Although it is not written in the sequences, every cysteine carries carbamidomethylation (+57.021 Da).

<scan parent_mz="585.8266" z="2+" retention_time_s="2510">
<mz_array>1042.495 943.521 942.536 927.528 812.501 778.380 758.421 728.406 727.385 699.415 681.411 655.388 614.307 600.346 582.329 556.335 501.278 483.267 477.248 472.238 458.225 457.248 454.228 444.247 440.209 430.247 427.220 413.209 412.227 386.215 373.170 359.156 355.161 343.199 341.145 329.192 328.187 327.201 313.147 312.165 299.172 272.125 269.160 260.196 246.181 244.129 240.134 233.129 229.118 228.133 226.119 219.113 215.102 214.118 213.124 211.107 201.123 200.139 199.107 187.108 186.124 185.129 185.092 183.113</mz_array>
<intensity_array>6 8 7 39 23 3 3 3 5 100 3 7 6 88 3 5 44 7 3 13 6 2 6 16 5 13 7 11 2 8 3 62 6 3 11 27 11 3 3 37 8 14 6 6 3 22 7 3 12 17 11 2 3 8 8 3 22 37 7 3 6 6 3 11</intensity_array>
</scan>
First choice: SGVDIVVATPGR (99%)
PTMs: none; Elemental formula: C50H87N15O17; Precursor error: -1.5 ppm; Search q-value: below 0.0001; Source protein: RNA helicase (LMXM_05_0140, E9AKB8); Organism: Leishmania mexicana
Annotated peaks: 187.108 -> internal VD-CO; 199.107 -> internal TP; 201.123 -> internal DI-CO; 215.102 -> internal VD; 226.119 -> b(3)-H2O+; 229.118 -> internal DI; 244.129 -> b(3)+; 272.125 -> internal GVD; 312.165 -> y(3)-NH3+; 328.187 -> internal VDI; 329.192 -> y(3)+; 341.145 -> b(4)-H2O+; 359.156 -> b(4)+; 412.227 -> y(4)-H2O+; 413.209 -> y(4)-NH3+; 444.247 -> a(5)+; 454.228 -> b(5)-H2O+; 472.238 -> b(5)+; 483.267 -> y(5)-H2O+; 501.278 -> y(5)+; 582.329 -> y(6)-H2O+; 600.346 -> y(6)+; 681.411 -> y(7)-H2O+; 699.415 -> y(7)+; 812.501 -> y(8)+; 927.528 -> y(9)+

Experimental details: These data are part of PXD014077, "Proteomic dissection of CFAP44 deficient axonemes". organism=Leishmania mexicana MHOM/GT/2001/U1103. Promastigotes extracted with 1% octylglucoside, then 1M NaCl; flagellar skeletons purified by sucrose gradient centrifugation; FASP tryptic digestion; LC-MS/MS on Q Exactive; label-free quantitation (SINQ). The protease used was trypsin. MS instrument: Q Exactive | fragmentation: HCD.